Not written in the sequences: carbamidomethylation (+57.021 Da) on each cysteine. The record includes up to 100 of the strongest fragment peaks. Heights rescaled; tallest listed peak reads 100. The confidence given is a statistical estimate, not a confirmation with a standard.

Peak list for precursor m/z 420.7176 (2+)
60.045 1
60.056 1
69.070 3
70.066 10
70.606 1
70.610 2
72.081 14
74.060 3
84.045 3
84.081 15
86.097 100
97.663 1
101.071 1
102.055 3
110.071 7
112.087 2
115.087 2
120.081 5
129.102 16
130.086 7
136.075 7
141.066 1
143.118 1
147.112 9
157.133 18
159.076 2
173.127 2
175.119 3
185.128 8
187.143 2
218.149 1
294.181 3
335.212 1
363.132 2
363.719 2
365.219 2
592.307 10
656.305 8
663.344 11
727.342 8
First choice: IAGSM(ox)AFK (65%); alternatively LAGSM(ox)AFK (35%)
These differ only by I and L, which have the same mass.
Identified fragments, taking the likeliest candidate: 60.045 (imm. S), 84.081 (imm. K-17), 86.097 (imm. L/I), 120.081 (imm. F), 129.102 (y_1-18), 130.086 (y_1-17), 147.112 (y_1), 157.133 (a_2), 185.128 (b_2), 294.181 (y_2), 363.132 (int(AGSM(ox))), 365.219 (y_3), 592.307 (y_6-64), 656.305 (y_6), 663.344 (y_7-64), 727.342 (y_7)

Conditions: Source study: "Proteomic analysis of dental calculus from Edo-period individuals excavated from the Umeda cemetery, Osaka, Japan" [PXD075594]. Calculus (<10 mg) decalcified with EDTA (Tryps-IN protocol); EDTA supernatant and washed pellet fractions digested with trypsin and Lys-C, C18 StageTip cleanup; LC-MS/MS on Orbitrap Q Exactive Plus. Experimental condition: organism: Homo sapiens; material: dental calculus (archaeological). Proteolysis was carried out with trypsin. Mass spectrometer Q Exactive Plus, fragmentation HCD.